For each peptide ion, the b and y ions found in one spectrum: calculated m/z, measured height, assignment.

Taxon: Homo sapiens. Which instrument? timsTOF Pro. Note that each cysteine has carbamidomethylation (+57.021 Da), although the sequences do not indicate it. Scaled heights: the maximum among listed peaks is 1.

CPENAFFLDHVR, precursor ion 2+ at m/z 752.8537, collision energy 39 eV
m/z:258.091 intensity:0.24 label:b2; m/z:274.187 intensity:0.22 label:y2; m/z:387.133 intensity:0.65 label:b3; m/z:411.246 intensity:0.53 label:y3; m/z:501.176 intensity:0.14 label:b4; m/z:526.273 intensity:1.00 label:y4; m/z:572.213 intensity:0.29 label:b5; m/z:639.357 intensity:0.32 label:y5;
m/z:719.282 intensity:0.17 label:b6; m/z:786.426 intensity:0.56 label:y6; m/z:866.350 intensity:0.08 label:b7; m/z:933.494 intensity:0.26 label:y7; m/z:1004.531 intensity:0.21 label:y8; m/z:1094.461 intensity:0.03 label:b9; m/z:1118.574 intensity:0.18 label:y9; m/z:1247.617 intensity:0.04 label:y10

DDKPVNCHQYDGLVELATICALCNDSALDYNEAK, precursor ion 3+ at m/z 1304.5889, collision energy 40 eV
m/z:461.235 intensity:0.88 label:y4; m/z:739.326 intensity:0.51 label:y6; m/z:979.435 intensity:0.95 label:y17^2+; m/z:1028.476 intensity:0.67 label:b18^2+; m/z:1085.018 intensity:0.88 label:b19^2+; m/z:1125.506 intensity:1.00 label:y10; m/z:1165.033 intensity:0.21 label:b20^2+; m/z:1394.130 intensity:0.88 label:b24^2+;
m/z:1587.220 intensity:0.82 label:b28^2+

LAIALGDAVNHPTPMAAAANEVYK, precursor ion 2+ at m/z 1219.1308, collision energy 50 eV
m/z:310.176 intensity:1.00 label:y2; m/z:369.250 intensity:0.15 label:b4; m/z:409.245 intensity:0.32 label:y3; m/z:482.334 intensity:0.19 label:b5; m/z:539.355 intensity:0.29 label:b6; m/z:652.330 intensity:0.71 label:y5; m/z:654.382 intensity:0.73 label:b7; m/z:723.367 intensity:0.42 label:y6;
m/z:725.419 intensity:0.14 label:b8; m/z:794.404 intensity:0.16 label:y7; m/z:865.441 intensity:0.29 label:y8; m/z:938.531 intensity:0.74 label:b10; m/z:1075.589 intensity:0.14 label:b11; m/z:1164.572 intensity:0.62 label:y11; m/z:1362.672 intensity:0.33 label:y13